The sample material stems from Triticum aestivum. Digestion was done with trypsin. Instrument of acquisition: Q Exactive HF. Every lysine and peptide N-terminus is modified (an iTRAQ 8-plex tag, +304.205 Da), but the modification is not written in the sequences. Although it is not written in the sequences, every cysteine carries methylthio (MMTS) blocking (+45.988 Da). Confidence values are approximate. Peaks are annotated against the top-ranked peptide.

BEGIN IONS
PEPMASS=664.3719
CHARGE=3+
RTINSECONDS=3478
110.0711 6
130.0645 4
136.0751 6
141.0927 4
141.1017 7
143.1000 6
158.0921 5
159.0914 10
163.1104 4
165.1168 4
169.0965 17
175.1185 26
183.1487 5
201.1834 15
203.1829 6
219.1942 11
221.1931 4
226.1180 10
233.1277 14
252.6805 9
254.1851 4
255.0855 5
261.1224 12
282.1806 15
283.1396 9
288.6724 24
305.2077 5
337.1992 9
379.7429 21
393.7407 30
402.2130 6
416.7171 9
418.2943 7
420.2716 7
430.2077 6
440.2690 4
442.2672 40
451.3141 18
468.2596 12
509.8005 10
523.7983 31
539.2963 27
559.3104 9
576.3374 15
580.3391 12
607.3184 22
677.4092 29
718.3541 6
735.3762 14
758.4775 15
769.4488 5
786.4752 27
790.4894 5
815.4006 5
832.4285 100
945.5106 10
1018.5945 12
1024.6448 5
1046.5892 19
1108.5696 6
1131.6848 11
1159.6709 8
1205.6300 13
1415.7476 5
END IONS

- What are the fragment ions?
  136.0751 immonium Y, 158.0921 y1-NH3, 175.1185 y1, 226.1180 internal-PQ, 233.1277 internal-PY-CO, 261.1224 internal-PY, 283.1396 internal-PQG, 288.6724 b2 2+, 337.1992 b3 2+, 393.7407 b4 2+, 416.7171 y7 2+, 430.2077 internal-PQGF, 442.2672 b5 2+, 523.7983 b6 2+, 559.3104 b2-NH3, 576.3374 b2, 580.3391 b7 2+, 607.3184 y5, 718.3541 y6-NH3, 735.3762 y6, 758.4775 a4, 769.4488 b4-NH3, 786.4752 b4, 815.4006 y7-NH3, 832.4285 y7, 945.5106 y8, 1018.5945 a6, 1046.5892 b6, 1108.5696 y9, 1131.6848 a7, 1159.6709 b7, 1205.6300 y10

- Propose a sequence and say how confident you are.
  RDPLPYLPQGFVER [0.99]

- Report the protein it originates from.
  Hydroquinone glucosyltransferase, putative, expressed (HGT_1, A0A9R1JR98), residues 345 to 358; the same sequence is also encoded elsewhere (other genes: 1).

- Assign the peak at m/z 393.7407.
  m/z 393.7407 is b4 2+: the first 4 residues (RDPL), charge 2+.

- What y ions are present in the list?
  y1, y5, y6, y7, y8, y9 and y10.